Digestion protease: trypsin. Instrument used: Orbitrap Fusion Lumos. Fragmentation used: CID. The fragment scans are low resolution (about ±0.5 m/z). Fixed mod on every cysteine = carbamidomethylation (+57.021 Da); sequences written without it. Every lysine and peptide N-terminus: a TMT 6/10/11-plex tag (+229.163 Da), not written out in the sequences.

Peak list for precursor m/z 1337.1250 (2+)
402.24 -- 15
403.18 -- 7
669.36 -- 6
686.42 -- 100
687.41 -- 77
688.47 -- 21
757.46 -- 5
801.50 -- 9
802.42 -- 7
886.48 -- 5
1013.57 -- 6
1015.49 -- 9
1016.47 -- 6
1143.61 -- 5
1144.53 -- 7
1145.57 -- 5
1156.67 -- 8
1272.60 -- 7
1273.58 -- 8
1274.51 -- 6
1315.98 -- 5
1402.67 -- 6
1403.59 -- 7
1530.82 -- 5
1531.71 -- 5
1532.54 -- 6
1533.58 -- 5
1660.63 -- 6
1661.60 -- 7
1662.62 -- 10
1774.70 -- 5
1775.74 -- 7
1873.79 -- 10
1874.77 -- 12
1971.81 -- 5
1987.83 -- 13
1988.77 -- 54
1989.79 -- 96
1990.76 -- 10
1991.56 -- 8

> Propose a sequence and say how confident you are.
GDPEEEEEEEEELVDPLTTVR [firm]

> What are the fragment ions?
402.24 [b2]; 669.36 [y6-NH3]; 686.42 [y6]; 757.46 [b5]; 801.50 [y7]; 886.48 [b6]; 1013.57 [y9]; 1015.49 [b7]; 1016.47 [b7 isotope]; 1144.53 [b8]; 1145.57 [b8 isotope]; 1273.58 [b9]; 1274.51 [b9 isotope]; 1402.67 [b10]; 1660.63 [b12]; 1661.60 [b12 isotope]; 1987.83 [b15]

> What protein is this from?
Cytochrome b-c1 complex subunit 6-like, mitochondrial (UQCRHL, A0A096LP55), residues 14 to 34 (other genes whose proteins hold it: 1).

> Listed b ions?
b2, b5, b6, b7, b8, b9, b10, b12 and b15.

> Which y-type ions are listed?
y6, y7 and y9.

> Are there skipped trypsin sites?
Missed sites: 0.